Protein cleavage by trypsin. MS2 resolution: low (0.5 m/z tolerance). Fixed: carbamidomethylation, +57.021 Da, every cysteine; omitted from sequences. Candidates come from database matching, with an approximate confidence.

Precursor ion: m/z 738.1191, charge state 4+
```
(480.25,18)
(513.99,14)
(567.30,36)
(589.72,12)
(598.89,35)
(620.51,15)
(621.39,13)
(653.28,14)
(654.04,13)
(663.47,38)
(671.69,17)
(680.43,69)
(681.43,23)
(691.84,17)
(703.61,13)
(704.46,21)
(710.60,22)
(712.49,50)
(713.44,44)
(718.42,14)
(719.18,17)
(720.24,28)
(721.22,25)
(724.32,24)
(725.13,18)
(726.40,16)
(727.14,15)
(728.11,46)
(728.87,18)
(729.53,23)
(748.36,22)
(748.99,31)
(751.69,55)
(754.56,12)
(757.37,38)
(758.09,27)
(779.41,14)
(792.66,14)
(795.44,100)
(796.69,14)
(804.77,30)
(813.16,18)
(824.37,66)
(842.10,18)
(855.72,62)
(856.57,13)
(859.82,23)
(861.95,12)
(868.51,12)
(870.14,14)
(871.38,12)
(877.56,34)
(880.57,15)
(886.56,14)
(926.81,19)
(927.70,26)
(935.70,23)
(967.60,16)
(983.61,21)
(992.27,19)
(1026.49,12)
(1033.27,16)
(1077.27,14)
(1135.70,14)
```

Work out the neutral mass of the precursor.
Taking the proton mass 1.00728 off the m/z and then multiplying by 4 gives 2948.447 Da.

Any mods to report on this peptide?
The answer is no.

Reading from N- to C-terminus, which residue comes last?
K, that is, lysine.

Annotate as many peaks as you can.
y4	480.25
b8^2+	513.99
y5	567.30
b10^2+	598.89
b11^2+	663.47
y6	680.43
y6 M+1	681.43
y13^2+	728.11
b13^2+	748.36
y7	779.41
b14^2+	804.77
y15^2+	813.16
b15^2+	855.72
y16^2+	877.56
y8	880.57
b16^2+	935.70
y9	967.60
b17^2+	992.27
b8	1026.49
b20^2+	1135.70

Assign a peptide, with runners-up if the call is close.
1) KQDFTYNEAVEVAITCLSTVLSADFK, 99%

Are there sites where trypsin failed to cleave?
missed=1; after K1.

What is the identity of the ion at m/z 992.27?
Peak at m/z 992.27, assigned b17^2+: the first 17 residues (KQDFTYNEAVEVAITCL), charge 2+.

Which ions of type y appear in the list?
y4, y5, y6, y7, y8, y9, y13, y15 and y16.